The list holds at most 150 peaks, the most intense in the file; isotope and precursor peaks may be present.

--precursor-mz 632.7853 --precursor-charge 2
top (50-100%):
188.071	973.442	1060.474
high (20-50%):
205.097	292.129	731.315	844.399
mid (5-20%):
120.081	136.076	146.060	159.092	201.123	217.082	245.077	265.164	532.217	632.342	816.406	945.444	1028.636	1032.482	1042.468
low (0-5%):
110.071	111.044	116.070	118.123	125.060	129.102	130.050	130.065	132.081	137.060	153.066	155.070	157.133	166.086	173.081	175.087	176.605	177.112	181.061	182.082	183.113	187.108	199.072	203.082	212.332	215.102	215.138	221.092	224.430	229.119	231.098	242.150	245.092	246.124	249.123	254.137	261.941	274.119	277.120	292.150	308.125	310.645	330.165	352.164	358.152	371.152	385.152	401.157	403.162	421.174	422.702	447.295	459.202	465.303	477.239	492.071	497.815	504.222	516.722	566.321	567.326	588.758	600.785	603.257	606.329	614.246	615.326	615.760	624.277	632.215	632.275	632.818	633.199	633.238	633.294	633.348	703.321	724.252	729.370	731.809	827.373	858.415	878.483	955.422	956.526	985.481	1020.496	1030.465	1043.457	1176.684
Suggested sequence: DEMRAQLESW
Estimated probability: 0.99
Other possibilities: n/a
Elemental formula: C53H81N15O19S; Calculated mass: 1263.5554 Da; Bond coverage: 7 of 9; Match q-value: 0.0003; Protein: 2'-5'-oligoadenylate synthase 3 (OAS3, Q9Y6K5); Residues: 498-507; Species: Homo sapiens
Explained peaks: 159.092 = imm W; 205.097 = y(1); 217.082 = a(2); 242.150 = internal-QL; 245.077 = b(2); 274.119 = y(2)-H2O; 292.129 = y(2); 330.165 = internal-LES; 403.162 = y(3)-H2O; 421.174 = y(3); 422.702 = b(7)^2; 504.222 = a(4); 532.217 = b(4); 603.257 = b(5); 624.277 = p-NH3^2; 703.321 = a(6); 731.315 = b(6); 816.406 = a(7); 827.373 = b(7)-NH3; 844.399 = b(7); 945.444 = a(8); 973.442 = b(8); 1020.496 = y(8); 1032.482 = a(9); 1042.468 = b(9)-H2O; 1043.457 = b(9)-NH3; 1060.474 = b(9)

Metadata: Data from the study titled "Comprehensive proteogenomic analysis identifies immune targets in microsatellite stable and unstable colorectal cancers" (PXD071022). The sample derives from Homo sapiens. The sample: material: primary tumor tissue (large intestine); clinical group: colorectal adenocarcinoma; extract: HLA class I peptides (W6/32 immunoprecipitation). Enzyme field: none; sample not digested. Acquisition was done on Orbitrap Ascend.